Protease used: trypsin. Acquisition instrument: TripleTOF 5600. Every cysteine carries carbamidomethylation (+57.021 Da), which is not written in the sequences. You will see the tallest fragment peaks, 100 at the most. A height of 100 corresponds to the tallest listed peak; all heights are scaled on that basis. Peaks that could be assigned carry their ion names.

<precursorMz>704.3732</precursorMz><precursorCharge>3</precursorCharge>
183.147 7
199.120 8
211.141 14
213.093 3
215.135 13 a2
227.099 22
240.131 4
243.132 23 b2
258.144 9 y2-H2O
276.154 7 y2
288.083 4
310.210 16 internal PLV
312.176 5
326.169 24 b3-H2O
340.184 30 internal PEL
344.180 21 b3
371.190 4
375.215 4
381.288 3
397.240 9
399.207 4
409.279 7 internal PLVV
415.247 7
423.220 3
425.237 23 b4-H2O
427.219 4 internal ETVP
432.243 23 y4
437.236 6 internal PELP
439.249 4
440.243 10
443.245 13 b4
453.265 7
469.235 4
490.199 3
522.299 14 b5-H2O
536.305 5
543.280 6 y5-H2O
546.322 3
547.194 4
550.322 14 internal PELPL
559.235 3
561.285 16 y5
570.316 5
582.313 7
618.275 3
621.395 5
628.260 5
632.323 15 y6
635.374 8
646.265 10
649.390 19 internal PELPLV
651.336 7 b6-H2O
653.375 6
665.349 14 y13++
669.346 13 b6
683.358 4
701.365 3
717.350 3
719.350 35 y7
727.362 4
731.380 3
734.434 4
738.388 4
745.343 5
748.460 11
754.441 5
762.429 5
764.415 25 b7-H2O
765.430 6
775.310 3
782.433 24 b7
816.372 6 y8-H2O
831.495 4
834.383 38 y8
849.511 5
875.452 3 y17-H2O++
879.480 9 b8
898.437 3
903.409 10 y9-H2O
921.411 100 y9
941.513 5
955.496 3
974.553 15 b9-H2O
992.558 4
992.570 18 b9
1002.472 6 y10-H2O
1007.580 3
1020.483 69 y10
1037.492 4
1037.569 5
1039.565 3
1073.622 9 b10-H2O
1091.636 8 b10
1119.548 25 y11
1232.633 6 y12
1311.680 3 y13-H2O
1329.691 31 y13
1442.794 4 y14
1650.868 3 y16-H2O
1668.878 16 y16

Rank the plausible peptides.
IETVPELPLVVSDSAEGVEK, almost certain, 99%

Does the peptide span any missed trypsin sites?
There are none.